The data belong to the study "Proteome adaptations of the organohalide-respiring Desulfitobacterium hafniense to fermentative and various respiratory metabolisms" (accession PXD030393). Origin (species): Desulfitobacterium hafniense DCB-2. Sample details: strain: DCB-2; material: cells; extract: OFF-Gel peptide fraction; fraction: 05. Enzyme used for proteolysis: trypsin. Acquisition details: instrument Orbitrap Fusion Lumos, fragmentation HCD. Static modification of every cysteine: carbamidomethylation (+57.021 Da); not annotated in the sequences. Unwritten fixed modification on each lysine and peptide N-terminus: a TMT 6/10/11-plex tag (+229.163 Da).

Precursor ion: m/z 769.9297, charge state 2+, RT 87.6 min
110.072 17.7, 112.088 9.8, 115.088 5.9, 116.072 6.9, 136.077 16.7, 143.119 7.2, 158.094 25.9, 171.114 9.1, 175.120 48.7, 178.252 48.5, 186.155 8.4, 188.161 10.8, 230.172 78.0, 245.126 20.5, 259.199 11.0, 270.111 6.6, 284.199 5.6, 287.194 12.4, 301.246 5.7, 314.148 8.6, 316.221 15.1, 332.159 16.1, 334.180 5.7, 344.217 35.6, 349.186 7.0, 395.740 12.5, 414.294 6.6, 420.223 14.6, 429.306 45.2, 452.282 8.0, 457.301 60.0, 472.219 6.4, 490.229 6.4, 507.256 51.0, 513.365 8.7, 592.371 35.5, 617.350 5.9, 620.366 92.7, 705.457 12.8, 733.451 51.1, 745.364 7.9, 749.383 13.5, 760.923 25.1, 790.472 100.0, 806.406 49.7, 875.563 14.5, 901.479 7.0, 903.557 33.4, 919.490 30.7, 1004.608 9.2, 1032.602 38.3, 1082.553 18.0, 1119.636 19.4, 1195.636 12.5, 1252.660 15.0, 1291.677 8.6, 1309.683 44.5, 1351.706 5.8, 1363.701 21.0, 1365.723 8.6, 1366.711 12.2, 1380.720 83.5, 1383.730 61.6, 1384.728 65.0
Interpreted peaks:
175.120 y(1)
349.186 y(3)
420.223 y(4)
507.256 y(5)
749.383 y(7)
806.406 y(8)
919.490 y(9)
1082.553 y(10)
1195.636 y(11)
1252.660 y(12)
287.194 b(1)
344.217 b(2)
457.301 b(3)
620.366 b(4)
733.451 b(5)
790.472 b(6)
903.557 b(7)
1032.602 b(8)
1119.636 b(9)
158.094 y(1)-NH3
245.126 y(2)-NH3
332.159 y(3)-NH3
490.229 y(5)-NH3
901.479 y(9)-H2O
259.199 a(1)
316.221 a(2)
429.306 a(3)
592.371 a(4)
705.457 a(5)
875.563 a(7)
1004.608 a(8)
760.923 prec-H2O^2+
143.119 GL-CO internal
171.114 GL internal
284.199 LGL internal
334.180 GLY internal
112.088 R-NH3 immonium
136.077 Y immonium
230.172 tag ion
Call: GGLYLGLESASSR
Est. probability: 99%
Modifications: only the fixed ones; Molecular formula: C64[13C]4H112N17[15N]O22; Theoretical neutral mass: 1537.8303 Da; Error: +9.4 ppm; Share of listed intensity explained: 69%; Bonds covered: 11 of 12; Source protein: Peptidase M16 domain protein (Dhaf_3667, B8FQZ7); Protein's organism: Desulfitobacterium hafniense; Precursor neutral mass: 1537.845 Da; Order not shown by the fragments: none